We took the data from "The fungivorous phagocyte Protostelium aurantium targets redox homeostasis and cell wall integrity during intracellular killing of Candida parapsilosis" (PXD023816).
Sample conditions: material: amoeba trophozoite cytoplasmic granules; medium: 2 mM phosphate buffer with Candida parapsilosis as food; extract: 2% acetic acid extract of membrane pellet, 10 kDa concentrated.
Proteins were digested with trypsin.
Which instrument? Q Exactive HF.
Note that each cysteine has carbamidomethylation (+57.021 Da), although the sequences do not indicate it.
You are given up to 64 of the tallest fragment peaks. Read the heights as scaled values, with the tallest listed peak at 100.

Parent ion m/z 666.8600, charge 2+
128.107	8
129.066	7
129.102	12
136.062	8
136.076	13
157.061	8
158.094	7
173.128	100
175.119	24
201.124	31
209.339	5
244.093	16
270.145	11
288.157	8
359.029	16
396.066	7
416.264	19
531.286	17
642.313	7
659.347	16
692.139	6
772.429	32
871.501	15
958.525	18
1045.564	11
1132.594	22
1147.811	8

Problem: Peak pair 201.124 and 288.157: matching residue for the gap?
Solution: The spacing comes out at 87.033. That corresponds to serine (S), residue mass 87.032.

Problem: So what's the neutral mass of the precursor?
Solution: It comes to 1331.705 Da, via (m/z − 1.00728) × 2.

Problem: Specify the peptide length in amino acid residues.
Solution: Number of residues: 12.

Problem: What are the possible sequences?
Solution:
1) SLSSSVLQDQLR 99%

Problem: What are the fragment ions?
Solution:
158.09	y1-NH3
173.13	a2
175.12	y1
201.12	b2
244.09	internal QD
270.15	b3-H2O
288.16	b3
416.26	y3
531.29	y4
659.35	y5
772.43	y6
871.50	y7
958.53	y8
1045.56	y9
1132.59	y10